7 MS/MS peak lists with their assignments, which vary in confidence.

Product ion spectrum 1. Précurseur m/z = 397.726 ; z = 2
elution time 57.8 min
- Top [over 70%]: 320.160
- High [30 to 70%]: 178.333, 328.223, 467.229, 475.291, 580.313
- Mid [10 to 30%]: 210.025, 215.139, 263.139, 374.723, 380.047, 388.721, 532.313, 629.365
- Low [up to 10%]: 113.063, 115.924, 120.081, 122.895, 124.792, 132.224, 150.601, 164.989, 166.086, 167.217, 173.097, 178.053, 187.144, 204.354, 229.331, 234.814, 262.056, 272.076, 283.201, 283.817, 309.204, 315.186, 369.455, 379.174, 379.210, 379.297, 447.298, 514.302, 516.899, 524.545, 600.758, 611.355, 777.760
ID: TLLFGPF [98%]
Molecular formula: C41H59N7O9
Calculated mass: 793.4374 Da
Matched intensity: 68%
Measured neutral mass: 793.437 Da
Termini: one end was not made by the enzyme
Residues whose order the peaks leave open: T1-L2
Annotated peaks:
  120.08 imm F
  166.09 y1
  187.14 a2
  215.14 b2
  263.14 y2
  320.16 y3
  328.22 b3
  388.72 p-H2O²⁺
  447.30 a4
  467.23 y4
  475.29 b4
  514.30 b5-H2O
  532.31 b5
  580.31 y5
  611.36 b6-H2O
  629.37 b6

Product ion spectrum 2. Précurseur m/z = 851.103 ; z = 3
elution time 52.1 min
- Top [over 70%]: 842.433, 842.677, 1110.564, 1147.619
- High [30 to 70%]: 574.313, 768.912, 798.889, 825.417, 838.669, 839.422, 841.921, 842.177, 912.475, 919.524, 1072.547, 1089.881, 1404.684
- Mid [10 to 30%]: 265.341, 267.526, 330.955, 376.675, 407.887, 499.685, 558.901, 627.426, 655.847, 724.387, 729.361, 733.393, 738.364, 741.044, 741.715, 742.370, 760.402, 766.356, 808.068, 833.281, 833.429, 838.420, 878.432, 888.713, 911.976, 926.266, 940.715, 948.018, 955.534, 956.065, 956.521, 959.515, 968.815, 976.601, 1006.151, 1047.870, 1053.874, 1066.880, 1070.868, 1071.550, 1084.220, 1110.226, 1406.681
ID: MLNEIQILNN(+0.98)GYPMPSVGLGVYK [80%]; else MLNEIQILN(+0.98)NGYPMPSVGLGVYK [10%]
Measured neutral mass: 2550.287 Da
Annotated peaks, taking the likeliest candidate:
  574.31 y11²⁺
  655.85 y12²⁺
  729.36 b6
  798.89 y15²⁺
  825.42 b7-NH3
  911.98 y17²⁺
  912.48 y17²⁺ M+1
  919.52 y9
  955.53 b8
  1147.62 y11
  1404.68 b12

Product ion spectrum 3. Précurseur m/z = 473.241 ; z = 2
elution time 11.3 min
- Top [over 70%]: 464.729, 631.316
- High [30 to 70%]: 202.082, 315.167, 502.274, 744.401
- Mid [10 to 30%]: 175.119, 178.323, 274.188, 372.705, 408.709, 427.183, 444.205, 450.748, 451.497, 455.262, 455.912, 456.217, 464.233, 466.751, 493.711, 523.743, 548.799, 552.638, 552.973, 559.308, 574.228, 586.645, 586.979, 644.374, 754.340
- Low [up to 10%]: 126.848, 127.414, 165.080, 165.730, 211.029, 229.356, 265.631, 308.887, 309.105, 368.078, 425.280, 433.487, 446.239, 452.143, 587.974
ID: SNIENNVR [95%]
Molecular formula: C37H64N14O15
Calculated mass: 944.4676 Da
Matched intensity: 55%
Measured neutral mass: 944.467 Da
Termini: one end was not made by the enzyme
Residues whose order the peaks leave open: S1-N2
Annotated peaks:
  175.12 y1
  202.08 b2
  274.19 y2
  315.17 b3
  372.71 y6²⁺
  427.18 b4-NH3
  444.21 b4
  464.23 p-H2O²⁺
  464.73 p-NH3²⁺
  502.27 y4
  631.32 y5
  744.40 y6
  754.34 b7-NH3

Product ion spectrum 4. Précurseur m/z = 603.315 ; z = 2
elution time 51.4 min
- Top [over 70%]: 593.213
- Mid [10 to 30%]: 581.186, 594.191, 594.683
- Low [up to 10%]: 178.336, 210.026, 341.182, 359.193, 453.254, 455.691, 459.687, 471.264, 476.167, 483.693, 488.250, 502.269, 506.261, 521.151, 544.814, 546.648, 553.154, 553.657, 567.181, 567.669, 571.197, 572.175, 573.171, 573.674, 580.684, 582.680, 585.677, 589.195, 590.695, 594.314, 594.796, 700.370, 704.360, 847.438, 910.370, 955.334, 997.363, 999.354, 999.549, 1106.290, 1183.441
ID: GTSIFPTPVVGM [90%]
Molecular formula: C55H88N12O16S
Calculated mass: 1204.6162 Da
Matched intensity: 14%
Measured neutral mass: 1204.615 Da
Termini: one end was not made by the enzyme
Residues whose order the peaks leave open: G1-I4, P6-T7, P8-V10, G11-M12
Annotated peaks:
  341.18 b4-H2O
  359.19 b4
  488.25 b5-H2O
  502.27 y5
  506.26 b5
  594.31 p-H2O²⁺
  594.80 p-NH3²⁺
  700.37 y7
  704.36 b7
  847.44 y8
  999.55 b10

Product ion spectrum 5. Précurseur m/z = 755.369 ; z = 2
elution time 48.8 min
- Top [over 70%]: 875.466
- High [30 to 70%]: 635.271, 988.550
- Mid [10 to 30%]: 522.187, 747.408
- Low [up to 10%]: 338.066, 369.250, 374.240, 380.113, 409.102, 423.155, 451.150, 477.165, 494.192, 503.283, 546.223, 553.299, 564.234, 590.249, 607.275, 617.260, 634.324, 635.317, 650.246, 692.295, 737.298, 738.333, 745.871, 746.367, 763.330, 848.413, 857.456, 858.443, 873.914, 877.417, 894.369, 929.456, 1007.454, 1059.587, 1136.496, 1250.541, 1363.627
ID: IC(+47.98)DAAIQLMENIK [85%]; else something else [15%]
Molecular formula: C62H108N16O23S2
Calculated mass: 1508.7215 Da
Matched intensity: 91%
Measured neutral mass: 1508.723 Da
Residues whose order the peaks leave open: I1-D3
Annotated peaks:
  338.07 internal C(+47.98)DA
  374.24 y3
  380.11 b3
  409.10 internal C(+47.98)DAA
  423.16 a4
  451.15 b4
  494.19 a5
  503.28 y4
  522.19 b5
  607.28 a6
  617.26 b6-H2O
  634.32 y5
  635.27 b6
  746.37 p-H2O²⁺
  747.41 y6
  763.33 b7
  857.46 y7-H2O
  858.44 y7-NH3
  875.47 y7
  988.55 y8
  1007.45 b9
  1059.59 y9
  1136.50 b10
  1250.54 b11
  1363.63 b12

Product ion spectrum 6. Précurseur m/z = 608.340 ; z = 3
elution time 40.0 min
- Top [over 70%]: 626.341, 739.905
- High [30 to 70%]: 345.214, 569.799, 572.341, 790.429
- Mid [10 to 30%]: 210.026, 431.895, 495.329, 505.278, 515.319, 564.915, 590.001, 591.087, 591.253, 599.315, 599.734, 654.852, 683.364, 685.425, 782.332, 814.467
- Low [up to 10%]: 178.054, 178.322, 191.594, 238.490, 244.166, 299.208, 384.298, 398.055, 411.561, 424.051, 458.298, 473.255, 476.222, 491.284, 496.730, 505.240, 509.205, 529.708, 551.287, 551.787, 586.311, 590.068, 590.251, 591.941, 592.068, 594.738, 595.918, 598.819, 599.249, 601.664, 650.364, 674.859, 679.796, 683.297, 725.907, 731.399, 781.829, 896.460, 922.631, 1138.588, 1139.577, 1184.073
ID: ALEHLGFGALELGGITPK [90%]
Molecular formula: C84H135N21O24
Calculated mass: 1821.9989 Da
Matched intensity: 58%
Measured neutral mass: 1821.998 Da
Residues whose order the peaks leave open: A1-A9, P17-K18
Annotated peaks:
  244.17 y2
  345.21 y3
  458.30 y4
  491.28 y10-NH3²⁺
  505.28 b10²⁺
  515.32 y5
  569.80 b11²⁺
  572.34 y6
  626.34 b12²⁺
  654.85 b13²⁺
  683.36 b14²⁺
  685.43 y7
  739.91 b15²⁺
  790.43 b16²⁺
  814.47 y8
  896.46 b9
  1138.59 b11

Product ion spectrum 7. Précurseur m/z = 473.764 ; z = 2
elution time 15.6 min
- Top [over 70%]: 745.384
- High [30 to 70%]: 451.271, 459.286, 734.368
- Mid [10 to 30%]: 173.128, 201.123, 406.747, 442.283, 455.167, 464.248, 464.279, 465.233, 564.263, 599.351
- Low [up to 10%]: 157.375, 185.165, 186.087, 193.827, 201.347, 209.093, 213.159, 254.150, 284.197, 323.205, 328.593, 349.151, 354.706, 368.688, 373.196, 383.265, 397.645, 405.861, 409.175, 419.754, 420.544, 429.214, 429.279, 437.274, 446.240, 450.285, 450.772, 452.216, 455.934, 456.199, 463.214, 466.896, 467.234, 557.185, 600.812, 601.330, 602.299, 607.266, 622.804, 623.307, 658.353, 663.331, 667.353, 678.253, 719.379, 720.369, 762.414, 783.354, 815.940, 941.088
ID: VIAVTGSN(+0.98)GK [40%]; else something else [60%]
Measured neutral mass: 945.513 Da
Annotated peaks:
  185.17 a2
  213.16 b2
  284.20 b3
  383.27 b4
  463.21 y5
  564.26 y6
  663.33 y7
  734.37 y8

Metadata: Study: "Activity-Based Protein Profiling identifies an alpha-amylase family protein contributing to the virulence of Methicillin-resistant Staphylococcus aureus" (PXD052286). Sample source (organism): Staphylococcus aureus. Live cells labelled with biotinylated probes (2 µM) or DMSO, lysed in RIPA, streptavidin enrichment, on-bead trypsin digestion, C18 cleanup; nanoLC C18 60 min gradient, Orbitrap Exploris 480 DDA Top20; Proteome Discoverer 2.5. The sample: strain: USA300 JE2; material: cells; medium: tryptic soy agar with 100 mM MgCl2; time: 24 h growth; extract: streptavidin enrichment of probe-labelled proteins. The protein sample was treated with trypsin for digestion. Method used for fragmentation: CID.